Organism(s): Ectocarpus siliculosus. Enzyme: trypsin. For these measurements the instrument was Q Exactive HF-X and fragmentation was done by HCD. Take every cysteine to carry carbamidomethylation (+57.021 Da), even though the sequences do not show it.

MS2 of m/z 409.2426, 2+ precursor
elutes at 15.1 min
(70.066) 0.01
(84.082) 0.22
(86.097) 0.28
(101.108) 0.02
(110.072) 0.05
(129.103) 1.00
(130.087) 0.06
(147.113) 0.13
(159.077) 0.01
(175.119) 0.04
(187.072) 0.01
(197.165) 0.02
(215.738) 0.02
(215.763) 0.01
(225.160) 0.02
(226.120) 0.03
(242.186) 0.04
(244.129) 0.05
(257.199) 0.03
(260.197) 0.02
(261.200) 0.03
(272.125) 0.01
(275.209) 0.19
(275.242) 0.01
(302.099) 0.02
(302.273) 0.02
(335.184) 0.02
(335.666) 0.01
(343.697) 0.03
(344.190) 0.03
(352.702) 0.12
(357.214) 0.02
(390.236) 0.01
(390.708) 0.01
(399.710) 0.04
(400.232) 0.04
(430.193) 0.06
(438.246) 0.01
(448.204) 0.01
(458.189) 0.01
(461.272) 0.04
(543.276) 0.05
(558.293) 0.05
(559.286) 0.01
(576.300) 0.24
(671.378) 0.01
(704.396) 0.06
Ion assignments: 129.103 [y(1)-H2O], 86.097 [Imm-L/I], 576.300 [y(5)], 84.082 [Imm-K-NH3], 275.209 [y(2)], 147.113 [y(1)], 352.702 [y(6)++], 704.396 [y(6)], 130.087 [y(1)-NH3], 430.193 [KDAD internal], 543.276 [b(5)], 558.293 [y(5)-H2O], 244.129 [KD internal], 461.272 [y(4)], 242.186 [b(2)], 257.199 [y(2)-H2O], 344.190 [y(6)-NH3++], 343.697 [y(6)-H2O++], 357.214 [b(3)], 101.108 [Imm-K], 225.160 [b(2)-NH3], 302.099 [DAD internal], 159.077 [DA-CO internal], 187.072 [DA internal], 390.236 [y(3)], 671.378 [b(6)]
What it could be:
#1 IKDADKK | secure, 99%
Modified residues: none
Error: +0.2 ppm
Intensity explained: 87%
Protein match: MRPL25 domain-containing protein (Esi_0058_0050, D7G4S4)
Protein positions: 58-64
Neutral mass: 816.471 Da